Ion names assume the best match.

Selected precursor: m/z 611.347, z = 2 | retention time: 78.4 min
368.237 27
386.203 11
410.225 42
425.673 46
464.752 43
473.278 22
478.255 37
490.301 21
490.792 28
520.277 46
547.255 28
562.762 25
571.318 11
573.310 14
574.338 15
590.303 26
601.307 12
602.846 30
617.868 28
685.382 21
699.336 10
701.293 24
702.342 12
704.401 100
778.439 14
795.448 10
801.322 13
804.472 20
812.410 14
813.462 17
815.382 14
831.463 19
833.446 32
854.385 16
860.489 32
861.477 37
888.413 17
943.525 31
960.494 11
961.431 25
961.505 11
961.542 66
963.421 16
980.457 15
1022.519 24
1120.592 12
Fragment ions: y_4 520.277, y_6 +IA 704.401, y_8 +GV 860.489, y_9 +T 961.542, b_8 831.463, y_5-18 573.310, y_9-18 943.525, b_8-18 813.462, prec-17^2 602.846
Sequence: LFTGVIAEIMK - almost certain
Molecular formula: C57H96N12O15S | Calculated mass: 1220.6839 Da | Explained intensity: 31% | Backbone bonds with an ion: 5 of 10 | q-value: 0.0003 | From protein: Transcriptional regulator, TetR family (SAMN05444388_10753, A0A1B2U3F4) | Protein positions: 132-142 | Order not shown by the fragments: L1-F2, G4-V5, I6-A7, I9-K11

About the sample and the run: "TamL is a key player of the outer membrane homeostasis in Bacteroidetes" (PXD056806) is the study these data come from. Sample origin: Flavobacterium johnsoniae. Recorded for this sample: medium: CYE medium. Proteolysis was carried out with trypsin. Source instrument: timsTOF Pro.